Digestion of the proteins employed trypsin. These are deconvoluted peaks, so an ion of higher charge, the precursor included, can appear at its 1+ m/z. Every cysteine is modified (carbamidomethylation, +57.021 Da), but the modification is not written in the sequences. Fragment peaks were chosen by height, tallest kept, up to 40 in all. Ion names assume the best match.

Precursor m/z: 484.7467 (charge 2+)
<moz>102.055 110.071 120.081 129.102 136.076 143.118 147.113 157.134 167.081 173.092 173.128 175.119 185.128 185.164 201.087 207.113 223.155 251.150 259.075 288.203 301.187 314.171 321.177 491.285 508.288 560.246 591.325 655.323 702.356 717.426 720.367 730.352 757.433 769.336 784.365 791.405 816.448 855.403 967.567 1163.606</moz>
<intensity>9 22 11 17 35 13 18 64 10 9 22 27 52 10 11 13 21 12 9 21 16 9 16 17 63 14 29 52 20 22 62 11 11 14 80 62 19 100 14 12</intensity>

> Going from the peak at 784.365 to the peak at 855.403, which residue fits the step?
It works out to 71.038, which fits alanine (A) (residue mass 71.037).

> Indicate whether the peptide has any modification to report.
Yes, the peptide is modified: oxidation on M4.

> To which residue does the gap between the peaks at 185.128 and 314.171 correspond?
Gap: 129.043 | Match: glutamate (E) | Residue mass: 129.043

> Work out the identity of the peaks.
102.06 [immonium E] | 136.08 [immonium Y] | 157.13 [a2] | 173.09 [int. AE-CO] | 175.12 [y1] | 185.13 [b2] | 201.09 [int. AE] | 288.20 [y2] | 314.17 [b3] | 508.29 [y4] | 591.33 [y5-CH4SO] | 655.32 [y5] | 720.37 [y6-CH4SO] | 784.37 [y6] | 791.41 [y7-CH4SO] | 855.40 [y7]

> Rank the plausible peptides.
  IAEM(+15.99)GYIR [0.99]

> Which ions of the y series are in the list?
y1, y2, y4, y5, y6 and y7.